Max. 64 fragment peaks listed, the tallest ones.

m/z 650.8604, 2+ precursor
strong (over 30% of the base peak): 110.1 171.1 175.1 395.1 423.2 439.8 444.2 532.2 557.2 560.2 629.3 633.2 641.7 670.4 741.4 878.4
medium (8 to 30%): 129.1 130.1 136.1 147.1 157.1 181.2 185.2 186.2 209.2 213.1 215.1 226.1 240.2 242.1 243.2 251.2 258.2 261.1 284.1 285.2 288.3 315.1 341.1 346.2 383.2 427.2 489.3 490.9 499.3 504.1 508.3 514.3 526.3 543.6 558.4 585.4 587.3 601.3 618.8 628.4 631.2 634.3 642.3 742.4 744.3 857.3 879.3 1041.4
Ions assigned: 110.1 (immonium H) | 157.1 (y1-H2O) | 175.1 (y1) | 215.1 (b2) | 395.1 (a4) | 423.2 (b4) | 427.2 (y4-NH3) | 439.8 (y8^2+) | 444.2 (y4) | 508.3 (y9^2+) | 532.2 (a5) | 557.2 (y5) | 560.2 (b5) | 601.3 (y11^2+) | 631.2 (b6) | 641.7 (prec-H2O^2+) | 670.4 (y6) | 741.4 (y7) | 742.4 (y7 isotope) | 744.3 (b7) | 857.3 (b8) | 878.4 (y8) | 879.3 (y8 isotope)
Rank 1: VDAHHAIIPTAR - very high
Chemical formula: C57H93N19O16
Intensity explained: 54%
Bonds covered: 9 of 11
Observed mass: 1299.706 Da
Stretches of unproven order: P9-A11

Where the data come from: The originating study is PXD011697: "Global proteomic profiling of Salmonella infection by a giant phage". The sample was prepared from Salmonella phage SPN3US. Sample details: material: cells; medium: M9CA medium with glucose. Proteins were digested with trypsin. The peptides were measured on Orbitrap Fusion Lumos. Fragment masses are of low resolution, good to about 0.5 m/z.